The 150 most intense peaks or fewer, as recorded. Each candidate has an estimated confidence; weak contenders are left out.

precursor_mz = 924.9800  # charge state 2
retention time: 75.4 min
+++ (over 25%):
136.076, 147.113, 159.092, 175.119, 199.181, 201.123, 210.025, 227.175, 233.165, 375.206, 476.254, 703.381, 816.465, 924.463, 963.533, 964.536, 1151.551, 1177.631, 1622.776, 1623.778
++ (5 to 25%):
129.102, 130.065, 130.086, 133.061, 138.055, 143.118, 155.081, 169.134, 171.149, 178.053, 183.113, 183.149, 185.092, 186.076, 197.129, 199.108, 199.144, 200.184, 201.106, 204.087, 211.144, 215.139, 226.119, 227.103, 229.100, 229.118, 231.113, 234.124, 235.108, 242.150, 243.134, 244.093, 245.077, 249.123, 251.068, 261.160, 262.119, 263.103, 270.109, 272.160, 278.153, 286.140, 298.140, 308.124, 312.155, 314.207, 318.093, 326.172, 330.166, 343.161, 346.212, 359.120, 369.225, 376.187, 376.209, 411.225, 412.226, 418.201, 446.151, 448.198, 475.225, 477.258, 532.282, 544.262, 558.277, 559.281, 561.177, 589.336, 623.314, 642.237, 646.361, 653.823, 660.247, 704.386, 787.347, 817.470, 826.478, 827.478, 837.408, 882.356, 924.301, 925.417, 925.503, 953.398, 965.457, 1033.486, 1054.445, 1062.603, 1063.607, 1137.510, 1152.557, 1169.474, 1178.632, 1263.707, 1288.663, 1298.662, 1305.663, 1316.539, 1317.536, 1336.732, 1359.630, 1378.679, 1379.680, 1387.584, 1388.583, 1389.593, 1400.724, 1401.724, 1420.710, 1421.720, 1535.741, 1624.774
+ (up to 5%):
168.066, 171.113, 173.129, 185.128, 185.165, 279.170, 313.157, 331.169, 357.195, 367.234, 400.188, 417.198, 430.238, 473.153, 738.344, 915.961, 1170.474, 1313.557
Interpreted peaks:
* 147.113 = y1
* 278.153 = y2
* 375.206 = y3
* 476.254 = y4
* 589.336 = y5
* 646.361 = y6
* 703.381 = y7
* 816.465 = y8
* 963.533 = y9
* 1062.603 = y10
* 1177.631 = y11
* 1420.710 = y13
* 1535.741 = y14
* 1622.776 = y15
* 227.175 = b2
* 314.207 = b3
* 544.262 = b5
* 787.347 = b7
* 1033.486 = b9
* 129.102 = y1-H2O
* 130.086 = y1-NH3
* 357.195 = y3-H2O
* 1288.663 = y12-NH3
* 411.225 = b4-H2O
* 199.181 = a2
* 915.961 = parent-H2O++
* 272.160 = internal GLT
* 318.093 = internal SDD
* 343.161 = internal QDV
* 359.120 = internal DDQ
* 446.151 = internal SDDQ
* 200.184 = a2 M+1
* 376.209 = y3 M+1
* 477.258 = y4 M+1
* 704.386 = y7 M+1
* 817.470 = y8 M+1
* 964.536 = y9 M+1
* 1063.607 = y10 M+1
* 1178.632 = y11 M+1
* 1421.720 = y13 M+1
* 1623.778 = y15 M+1
* 1624.774 = y15 M+2
Putative IDs: {"ILSDDQDVFLGGLTPMK": "high"}
Modifications: none
Chemical formula: C82H133N19O27S
Monoisotopic mass: 1847.9339 Da
Mass error: +6.2 ppm
Explained intensity: 42%
Bond coverage: 15 of 16
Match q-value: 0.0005
Protein: Sulfatase N-terminal domain-containing protein (PLOB_00033185, A0ABN8NZ64)
Protein positions: 35-51
Protein's organism: Porites lobata
Neutral mass: 1847.945 Da
Cleavage: one end was not made by the enzyme
Order not fixed by the main ion series: none

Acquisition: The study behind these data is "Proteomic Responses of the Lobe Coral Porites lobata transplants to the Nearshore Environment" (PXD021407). Sample species: Porites lobata. Recorded for this sample: material: coral fragment; extract: host S9 post-mitochondrial protein fraction, tryptic digest. Cleavage enzyme: trypsin. MS instrument: Q Exactive | fragmentation: HCD.